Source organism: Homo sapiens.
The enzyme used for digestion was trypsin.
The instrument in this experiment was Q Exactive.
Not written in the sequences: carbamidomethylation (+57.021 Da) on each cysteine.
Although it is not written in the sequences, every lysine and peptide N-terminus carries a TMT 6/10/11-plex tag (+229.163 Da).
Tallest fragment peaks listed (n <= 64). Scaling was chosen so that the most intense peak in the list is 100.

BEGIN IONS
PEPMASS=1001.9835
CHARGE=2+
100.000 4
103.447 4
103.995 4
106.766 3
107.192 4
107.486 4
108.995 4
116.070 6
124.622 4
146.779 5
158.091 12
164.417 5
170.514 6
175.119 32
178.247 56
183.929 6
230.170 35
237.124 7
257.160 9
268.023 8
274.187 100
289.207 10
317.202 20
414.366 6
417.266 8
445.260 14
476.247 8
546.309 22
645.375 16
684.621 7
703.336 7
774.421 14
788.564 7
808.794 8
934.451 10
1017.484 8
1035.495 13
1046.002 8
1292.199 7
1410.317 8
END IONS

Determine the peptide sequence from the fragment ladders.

Precursor at m/z 1001.9835 and 2+, hence neutral mass 2001.952 Da.

y ladder, read from the C-terminal end, beginning with water plus a proton (19.018):
y1 175.119: +156.101 = R
y2 274.187: +99.068 = V
y4 476.247: +202.060 = a gap that could be A + M, or D + S
Delta (MH+ - last y): 1526.71 = an unassigned stretch

Stepping through the b ions from the N-terminus, beginning from a proton (1.007):
b1 317.202: +316.195 = S with the terminal +229.16
b2 445.260: +128.058 = Q
b3 546.309: +101.049 = T
b4 645.375: +99.066 = V
b5 774.421: +129.046 = E
b6 934.451: +160.030 = C(+57.02)
b7 1035.495: +101.044 = T

The complement of y 476.247 lies 492.23 from b 1035.495: an unassigned stretch

The steps fix SQTVECT[gap 492.23][gap 202.060]VR, where a mass stands for residues that they leave open.

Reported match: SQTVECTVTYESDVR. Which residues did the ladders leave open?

492.23 = VTYE (calculated 492.222)
202.060 = SD (calculated 202.059)
Its calculated mass is 2001.952 Da, and the precursor gives 2001.952.

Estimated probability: 0.99
Explained peaks: [(175.119, "y1"), (274.187, "y2"), (476.247, "y4"), (317.202, "b1"), (445.260, "b2"), (546.309, "b3"), (645.375, "b4"), (774.421, "b5"), (934.451, "b6"), (1035.495, "b7"), (158.091, "y1-NH3"), (257.160, "y2-NH3"), (1017.484, "b7-H2O"), (289.207, "a1"), (417.266, "a2"), (230.170, "whole tag")]